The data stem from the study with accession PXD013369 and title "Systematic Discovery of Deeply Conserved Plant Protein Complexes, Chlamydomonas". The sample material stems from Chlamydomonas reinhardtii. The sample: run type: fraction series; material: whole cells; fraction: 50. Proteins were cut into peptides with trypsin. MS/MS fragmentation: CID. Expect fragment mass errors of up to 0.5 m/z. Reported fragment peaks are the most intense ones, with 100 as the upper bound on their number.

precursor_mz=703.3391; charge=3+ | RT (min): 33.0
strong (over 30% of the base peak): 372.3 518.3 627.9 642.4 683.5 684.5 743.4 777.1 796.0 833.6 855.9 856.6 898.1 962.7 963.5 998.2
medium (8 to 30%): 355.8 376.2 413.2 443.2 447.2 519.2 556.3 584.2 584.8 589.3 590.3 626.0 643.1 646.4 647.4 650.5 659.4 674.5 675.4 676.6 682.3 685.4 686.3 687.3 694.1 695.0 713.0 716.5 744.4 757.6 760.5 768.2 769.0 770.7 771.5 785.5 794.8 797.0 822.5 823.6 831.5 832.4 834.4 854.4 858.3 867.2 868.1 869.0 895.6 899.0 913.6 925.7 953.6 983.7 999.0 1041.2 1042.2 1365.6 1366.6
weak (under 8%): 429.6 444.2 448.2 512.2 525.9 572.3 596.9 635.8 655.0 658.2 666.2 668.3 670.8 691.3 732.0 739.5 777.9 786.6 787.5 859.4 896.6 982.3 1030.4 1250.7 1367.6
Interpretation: IAEELQGISHGDDPGAAAGGSR
Reliability: 0.99
Competing matches: n/a
Mods: none
Molecular formula: C86H138N28O34
Monoisotopic mass: 2106.9930 Da
Error: +1.2 ppm
Matched intensity: 55%
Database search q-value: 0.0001
Source protein: U-box domain-containing protein (CHLRE_17g743847v5, A0A2K3CRZ3)
Location: 393-414
Protein's organism: Chlamydomonas reinhardtii
Measured neutral mass: 2106.995 Da
Order not fixed by the main ion series: G7-I8, G11-D12, G20-R22
Ions assigned: 372.3 y9(2+) | 376.2 y4 | 429.6 y10(2+) | 443.2 b4 | 447.2 y5 | 448.2 y5 13C | 518.3 y6 | 519.2 y6 13C | 556.3 b5 | 572.3 y7-NH3 | 584.2 y13(2+) | 589.3 y7 | 626.0 b12(2+) | 627.9 y14(2+) | 642.4 y20(3+) | 646.4 y8 | 647.4 y8 13C | 683.5 b13(2+) | 713.0 y16(2+) | 732.0 b14(2+) | 743.4 y9 | 744.4 y9 13C | 760.5 b15(2+) | 777.1 y17(2+) | 796.0 b16(2+) | 822.5 b17-H2O(2+) | 831.5 b17(2+) | 833.6 y18(2+) | 854.4 b8 | 858.3 y10 | 859.4 y10 13C | 867.2 b18(2+) | 895.6 b19(2+) | 898.1 y19(2+) | 962.7 y20(2+) | 998.2 y21(2+) | 1030.4 y12 | 1250.7 b12 | 1365.6 b13 | 1366.6 b13 13C